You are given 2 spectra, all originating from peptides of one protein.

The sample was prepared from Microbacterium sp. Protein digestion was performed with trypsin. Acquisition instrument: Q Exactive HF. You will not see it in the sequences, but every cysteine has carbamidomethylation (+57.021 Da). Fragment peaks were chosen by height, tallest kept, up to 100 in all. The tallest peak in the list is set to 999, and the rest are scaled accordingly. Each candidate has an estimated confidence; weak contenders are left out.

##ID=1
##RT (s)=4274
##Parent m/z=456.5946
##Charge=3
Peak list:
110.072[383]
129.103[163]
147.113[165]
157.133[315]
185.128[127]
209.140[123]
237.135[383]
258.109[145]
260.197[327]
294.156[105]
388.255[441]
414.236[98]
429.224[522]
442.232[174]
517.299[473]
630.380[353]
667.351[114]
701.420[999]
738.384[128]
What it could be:
* HVGYPIALEGALK, probability 0.99
Labelled peaks:
imm(H): 110.072
y1-H2O: 129.103
y1: 147.113
internal IA-CO: 157.133
internal IA: 185.128
a2: 209.140
b2: 237.135
internal EGA: 258.109
y2: 260.197
b3: 294.156
y4: 388.255
y5: 517.299
y6: 630.380
b6: 667.351
y7: 701.420
b7: 738.384

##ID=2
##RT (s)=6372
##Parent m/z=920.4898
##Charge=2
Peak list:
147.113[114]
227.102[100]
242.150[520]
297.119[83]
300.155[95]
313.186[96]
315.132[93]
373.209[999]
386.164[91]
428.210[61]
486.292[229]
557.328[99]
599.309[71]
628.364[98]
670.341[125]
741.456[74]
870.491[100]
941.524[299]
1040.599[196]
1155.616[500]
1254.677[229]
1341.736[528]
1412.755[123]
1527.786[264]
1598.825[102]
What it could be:
* GAIADASVDVAELAALPEK, probability 0.99
Labelled peaks:
y1: 147.113
internal PE: 227.102
b3: 242.150
internal IAD: 300.155
b4: 313.186
y3: 373.209
b5: 428.210
y4: 486.292
y5: 557.328
y6: 628.364
y7: 741.456
y8: 870.491
y9: 941.524
y10: 1040.599
y11: 1155.616
y12: 1254.677
y13: 1341.736
y14: 1412.755
y15: 1527.786
y16: 1598.825

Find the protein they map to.
Glutamine--fructose-6-phosphate transaminase (Isomerizing) (glmS, A0ACD4B807, Microbacterium maritypicum).

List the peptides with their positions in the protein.
GAIADASVDVAELAALPEK (427-445), HVGYPIALEGALK (476-488).

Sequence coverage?
5% (32 of 615 residues).